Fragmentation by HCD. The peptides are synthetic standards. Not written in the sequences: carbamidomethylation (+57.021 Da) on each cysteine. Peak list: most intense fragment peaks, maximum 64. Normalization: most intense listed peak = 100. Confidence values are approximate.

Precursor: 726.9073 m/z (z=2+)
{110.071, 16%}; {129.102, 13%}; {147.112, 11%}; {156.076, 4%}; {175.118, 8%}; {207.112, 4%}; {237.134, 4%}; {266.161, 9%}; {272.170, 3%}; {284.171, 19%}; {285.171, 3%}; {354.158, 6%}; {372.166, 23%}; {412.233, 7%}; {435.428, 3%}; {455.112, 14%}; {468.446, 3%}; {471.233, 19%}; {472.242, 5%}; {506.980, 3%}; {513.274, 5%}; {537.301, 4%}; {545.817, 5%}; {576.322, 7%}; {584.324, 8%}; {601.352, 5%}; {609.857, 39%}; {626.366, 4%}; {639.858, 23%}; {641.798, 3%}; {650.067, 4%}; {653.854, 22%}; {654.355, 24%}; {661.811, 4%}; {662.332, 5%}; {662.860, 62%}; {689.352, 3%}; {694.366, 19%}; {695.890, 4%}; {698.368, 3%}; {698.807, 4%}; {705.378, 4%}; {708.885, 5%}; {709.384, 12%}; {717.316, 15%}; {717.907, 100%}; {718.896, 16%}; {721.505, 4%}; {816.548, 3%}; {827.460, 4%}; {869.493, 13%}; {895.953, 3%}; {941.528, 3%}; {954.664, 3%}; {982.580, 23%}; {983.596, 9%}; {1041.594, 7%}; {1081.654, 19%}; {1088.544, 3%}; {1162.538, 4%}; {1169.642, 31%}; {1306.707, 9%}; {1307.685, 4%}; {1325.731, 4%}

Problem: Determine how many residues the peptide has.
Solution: Peptide length = 12 residues.

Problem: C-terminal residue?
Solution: Lysine, i.e. K.

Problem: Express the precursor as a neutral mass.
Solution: Subtract 1.00728 from the m/z and multiply the result by 2: 1451.800 Da.

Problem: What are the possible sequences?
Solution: SFHVLSRLTQHK (confident)

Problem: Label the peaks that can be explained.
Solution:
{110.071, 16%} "imm(H)"; {129.102, 13%} "y1-H2O"; {147.112, 11%} "y1"; {156.076, 4%} "none"; {175.118, 8%} "none"; {207.112, 4%} "a2"; {237.134, 4%} "internal HV"; {266.161, 9%} "y2-H2O"; {272.170, 3%} "none"; {284.171, 19%} "y2"; {285.171, 3%} "none"; {354.158, 6%} "b3-H2O"; {372.166, 23%} "b3"; {412.233, 7%} "y3"; {435.428, 3%} "none"; {455.112, 14%} "none"; {468.446, 3%} "none"; {471.233, 19%} "b4"; {472.242, 5%} "none"; {506.980, 3%} "none"; {513.274, 5%} "y4"; {537.301, 4%} "none"; {545.817, 5%} "none"; {576.322, 7%} "b10-H2O^2"; {584.324, 8%} "b5"; {601.352, 5%} "y10-NH3^2"; {609.857, 39%} "y10^2"; {626.366, 4%} "y5"; {639.858, 23%} "none"; {641.798, 3%} "none"; {650.067, 4%} "none"; {653.854, 22%} "b11^2"; {654.355, 24%} "b11^2 isotope"; {661.811, 4%} "none"; {662.332, 5%} "none"; {662.860, 62%} "none"; {689.352, 3%} "none"; {694.366, 19%} "none"; {695.890, 4%} "none"; {698.368, 3%} "none"; {698.807, 4%} "none"; {705.378, 4%} "none"; {708.885, 5%} "none"; {709.384, 12%} "none"; {717.316, 15%} "none"; {717.907, 100%} "parent-H2O^2"; {718.896, 16%} "none"; {721.505, 4%} "none"; {816.548, 3%} "none"; {827.460, 4%} "b7"; {869.493, 13%} "y7"; {895.953, 3%} "none"; {941.528, 3%} "none"; {954.664, 3%} "none"; {982.580, 23%} "y8"; {983.596, 9%} "none"; {1041.594, 7%} "b9"; {1081.654, 19%} "y9"; {1088.544, 3%} "none"; {1162.538, 4%} "none"; {1169.642, 31%} "b10"; {1306.707, 9%} "b11"; {1307.685, 4%} "none"; {1325.731, 4%} "none"